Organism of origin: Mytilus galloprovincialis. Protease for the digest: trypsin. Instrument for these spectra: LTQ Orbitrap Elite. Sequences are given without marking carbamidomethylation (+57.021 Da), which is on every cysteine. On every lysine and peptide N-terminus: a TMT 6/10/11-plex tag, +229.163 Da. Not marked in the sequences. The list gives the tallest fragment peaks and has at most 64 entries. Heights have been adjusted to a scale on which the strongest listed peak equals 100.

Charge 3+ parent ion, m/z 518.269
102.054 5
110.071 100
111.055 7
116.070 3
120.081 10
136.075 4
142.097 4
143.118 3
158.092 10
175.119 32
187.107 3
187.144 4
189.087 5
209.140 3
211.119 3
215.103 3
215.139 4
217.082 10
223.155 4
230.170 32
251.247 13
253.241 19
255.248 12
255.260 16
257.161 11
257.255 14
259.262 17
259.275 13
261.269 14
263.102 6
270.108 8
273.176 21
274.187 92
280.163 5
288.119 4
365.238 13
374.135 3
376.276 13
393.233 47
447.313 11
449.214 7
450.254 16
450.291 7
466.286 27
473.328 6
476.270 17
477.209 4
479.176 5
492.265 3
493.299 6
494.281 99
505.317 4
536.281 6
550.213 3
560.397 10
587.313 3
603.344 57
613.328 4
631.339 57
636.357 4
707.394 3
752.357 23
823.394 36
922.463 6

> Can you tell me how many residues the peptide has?
11 amino acid residues.

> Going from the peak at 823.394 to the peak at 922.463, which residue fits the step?
A difference of 99.069 is observed; it matches valine (V), residue mass 99.068.

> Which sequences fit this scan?
YTHVASEFDVR
How sure: very strong

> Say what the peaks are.
102.05 immonium E | 110.07 immonium H | 120.08 immonium F | 136.08 immonium Y | 158.09 y1-NH3 | 175.12 y1 | 187.11 DV-CO internal | 189.09 SE-CO internal | 215.10 DV internal | 217.08 SE internal | 230.17 intact tag | 257.16 y2-NH3 | 263.10 FD internal | 270.11 ASE-H2O internal | 274.19 y2 | 288.12 ASE internal | 365.24 a1 | 393.23 b1 | 466.29 a2 | 476.27 b2-H2O | 479.18 SEFD internal | 494.28 b2 | 536.28 y4 | 603.34 a3 | 613.33 b3-H2O | 631.34 b3 | 752.36 y6 | 823.39 y7 | 922.46 y8

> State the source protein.
Thioredoxin domain-containing protein 10 (MGAL_10B076775, A0A8B6BI16), residues 77 to 87.

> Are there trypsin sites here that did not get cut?
None were missed.